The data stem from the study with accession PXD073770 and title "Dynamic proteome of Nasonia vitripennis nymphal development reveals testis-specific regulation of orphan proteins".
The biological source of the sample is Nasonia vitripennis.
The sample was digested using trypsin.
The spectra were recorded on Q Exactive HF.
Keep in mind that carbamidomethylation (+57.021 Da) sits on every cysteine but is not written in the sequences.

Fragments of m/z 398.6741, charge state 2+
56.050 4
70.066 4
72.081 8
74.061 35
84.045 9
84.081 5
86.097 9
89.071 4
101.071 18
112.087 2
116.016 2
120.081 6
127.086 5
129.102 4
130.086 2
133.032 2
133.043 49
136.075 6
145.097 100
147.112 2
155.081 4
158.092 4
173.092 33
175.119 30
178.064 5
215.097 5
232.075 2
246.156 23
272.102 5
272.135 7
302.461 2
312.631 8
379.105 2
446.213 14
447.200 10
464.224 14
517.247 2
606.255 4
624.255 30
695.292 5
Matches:
#1 TAGM(ox)NMR [65%]
#2 TAGMNM(ox)R [15%]
#3 anything else [20%]
Same sequence; the site is what is uncertain.
Precursor neutral mass: 795.334 Da
Identified fragments (first sequence):
- a2, 145.097
- a1, 74.061
- b2, 173.092
- y5, 624.255
- y1, 175.119
- y5 2+, 312.631
- y6, 695.292
- b2-H2O, 155.081
- y1-NH3, 158.092
- imm. R-NH3, 112.087